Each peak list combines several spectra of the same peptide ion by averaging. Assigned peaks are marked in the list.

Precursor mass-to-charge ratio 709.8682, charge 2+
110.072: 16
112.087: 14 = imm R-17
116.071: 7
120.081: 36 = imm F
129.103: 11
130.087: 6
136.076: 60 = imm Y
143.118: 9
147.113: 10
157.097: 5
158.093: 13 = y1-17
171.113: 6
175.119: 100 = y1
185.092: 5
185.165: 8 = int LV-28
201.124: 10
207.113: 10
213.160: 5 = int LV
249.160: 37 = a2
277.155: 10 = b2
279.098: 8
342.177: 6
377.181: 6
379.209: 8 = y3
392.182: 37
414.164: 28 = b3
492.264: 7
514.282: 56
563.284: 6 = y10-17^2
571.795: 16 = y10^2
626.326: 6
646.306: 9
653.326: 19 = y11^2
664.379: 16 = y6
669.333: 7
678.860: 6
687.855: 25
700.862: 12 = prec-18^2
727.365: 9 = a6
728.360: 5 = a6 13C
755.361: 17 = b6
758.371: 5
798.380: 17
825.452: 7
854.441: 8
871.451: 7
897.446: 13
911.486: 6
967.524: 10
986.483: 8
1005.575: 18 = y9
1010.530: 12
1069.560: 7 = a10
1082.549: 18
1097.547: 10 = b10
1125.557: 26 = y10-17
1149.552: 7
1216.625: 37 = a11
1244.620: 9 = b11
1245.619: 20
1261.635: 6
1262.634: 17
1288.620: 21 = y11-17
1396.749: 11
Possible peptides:
1. IYDLVEAITGFR + a sodium ion in place of a proton (+21.982 Da) (site open) [99%]
Taxon: Escherichia coli

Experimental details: The sample originates from Escherichia coli. The technique used to fragment the peptides was HCD.